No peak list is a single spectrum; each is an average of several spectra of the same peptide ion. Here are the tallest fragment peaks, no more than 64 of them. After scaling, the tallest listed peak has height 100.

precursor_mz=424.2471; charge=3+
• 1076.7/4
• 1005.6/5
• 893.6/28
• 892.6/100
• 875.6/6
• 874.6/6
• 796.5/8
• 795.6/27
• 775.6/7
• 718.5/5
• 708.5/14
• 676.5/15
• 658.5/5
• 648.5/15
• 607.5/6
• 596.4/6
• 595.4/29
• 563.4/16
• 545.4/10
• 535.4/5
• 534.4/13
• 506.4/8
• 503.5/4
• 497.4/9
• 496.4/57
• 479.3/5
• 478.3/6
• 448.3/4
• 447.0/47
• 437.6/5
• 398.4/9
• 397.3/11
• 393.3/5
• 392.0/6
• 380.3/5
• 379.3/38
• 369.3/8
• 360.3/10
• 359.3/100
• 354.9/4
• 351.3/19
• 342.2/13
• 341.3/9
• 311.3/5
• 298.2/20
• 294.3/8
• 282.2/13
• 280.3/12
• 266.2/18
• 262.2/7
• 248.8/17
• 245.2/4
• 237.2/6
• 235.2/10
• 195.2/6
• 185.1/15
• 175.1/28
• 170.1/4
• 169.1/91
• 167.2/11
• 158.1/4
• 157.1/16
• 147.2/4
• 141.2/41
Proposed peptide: PPAIPSLVHPSR
Estimated confidence: 99%
Mods: none; Theoretical neutral mass: 1269.7194 Da; Explained intensity: 71%; Backbone bonds with an ion: 10 of 11; Stretches of unproven order: none
Ions assigned: {"175.1": "y(1)", "262.2": "y(2)", "359.3": "y(3)", "496.4": "y(4)", "248.8": "y(4)++", "595.4": "y(5)", "708.5": "y(6)", "354.9": "y(6)++", "795.6": "y(7)", "892.6": "y(8)", "447.0": "y(8)++", "1005.6": "y(9)", "503.5": "y(9)++", "1076.7": "y(10)", "195.2": "b(2)", "266.2": "b(3)", "379.3": "b(4)", "563.4": "b(6)", "282.2": "b(6)++", "676.5": "b(7)", "775.6": "b(8)", "157.1": "y(1)-H2O", "245.2": "y(2)-NH3", "341.3": "y(3)-H2O", "342.2": "y(3)-NH3", "478.3": "y(4)-H2O", "874.6": "y(8)-H2O", "875.6": "y(8)-NH3", "545.4": "b(6)-H2O", "658.5": "b(7)-H2O", "167.2": "a(2)", "351.3": "a(4)", "298.2": "y(5)++ or y(8)+++", "360.3": "y(3) isotope", "380.3": "b(4) isotope", "497.4": "y(4) isotope", "596.4": "y(5) isotope", "796.5": "y(7) isotope", "893.6": "y(8) isotope"}

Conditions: The sample was obtained from Zea mays. Fragmentation type: HCD. Fragment m/z values are accurate only to about 0.5.